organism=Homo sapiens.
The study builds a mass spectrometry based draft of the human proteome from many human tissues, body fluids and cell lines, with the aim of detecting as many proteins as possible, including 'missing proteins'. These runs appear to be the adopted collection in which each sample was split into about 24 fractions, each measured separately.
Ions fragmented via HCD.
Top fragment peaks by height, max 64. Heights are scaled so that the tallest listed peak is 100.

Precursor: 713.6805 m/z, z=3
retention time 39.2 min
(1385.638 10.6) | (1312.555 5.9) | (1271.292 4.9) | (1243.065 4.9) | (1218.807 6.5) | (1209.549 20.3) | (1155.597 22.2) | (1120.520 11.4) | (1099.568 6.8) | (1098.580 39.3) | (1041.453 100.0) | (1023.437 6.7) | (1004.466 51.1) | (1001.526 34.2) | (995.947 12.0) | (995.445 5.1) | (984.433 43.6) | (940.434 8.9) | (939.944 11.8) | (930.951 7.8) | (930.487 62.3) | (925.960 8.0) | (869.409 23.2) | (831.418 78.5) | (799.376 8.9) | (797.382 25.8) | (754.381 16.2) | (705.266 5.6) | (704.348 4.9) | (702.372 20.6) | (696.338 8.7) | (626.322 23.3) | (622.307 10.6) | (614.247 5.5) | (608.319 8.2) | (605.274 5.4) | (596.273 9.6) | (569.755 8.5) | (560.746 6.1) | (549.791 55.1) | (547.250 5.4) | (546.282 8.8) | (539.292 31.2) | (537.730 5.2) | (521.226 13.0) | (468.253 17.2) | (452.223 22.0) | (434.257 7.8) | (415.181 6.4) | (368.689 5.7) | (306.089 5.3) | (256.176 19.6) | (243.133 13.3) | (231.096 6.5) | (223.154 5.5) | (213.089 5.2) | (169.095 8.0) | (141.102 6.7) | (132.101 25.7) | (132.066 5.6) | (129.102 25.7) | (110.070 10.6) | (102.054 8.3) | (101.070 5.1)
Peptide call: RVPDASQDDGPAVERPSTEL
Conf.: 0.99
Modified residues: none; Elemental formula: C88H143N27O35; Theoretical neutral mass: 2138.0240 Da; Intensity explained: 81%; Bonds covered: 15 of 19; Neutral mass: 2138.020 Da
Peak annotations:
- b10, 1041.453
- y7, 831.418
- y8, 930.487
- y10^2, 549.791
- b19^2, 1004.466
- b9, 984.433
- y10, 1098.580
- y9, 1001.526
- b5, 539.292
- b15^2, 797.382
- y1, 132.101
- b6, 626.322
- b8, 869.409
- y11, 1155.597
- y6, 702.372
- b12, 1209.549
- b2, 256.176
- b4, 468.253
- b7, 754.381
- y2-H2O, 243.133
- b10^2, 521.226
- b19-NH3^2, 995.947
- b18^2, 939.944
- y13, 1385.638
- b12-H2O^2, 596.273
- y5, 546.282
- b11^2, 569.755
- imm(E), 102.054
- b6-H2O, 608.319
- internal PA, 169.095
- b18-H2O^2, 930.951
- internal PA-CO, 141.102
- b10-H2O, 1023.437
- internal TE, 231.096
- internal PSTE, 415.181
- b11-H2O^2, 560.746
- b7-H2O^2, 368.689
- b12^2, 605.274
- imm(Q), 101.070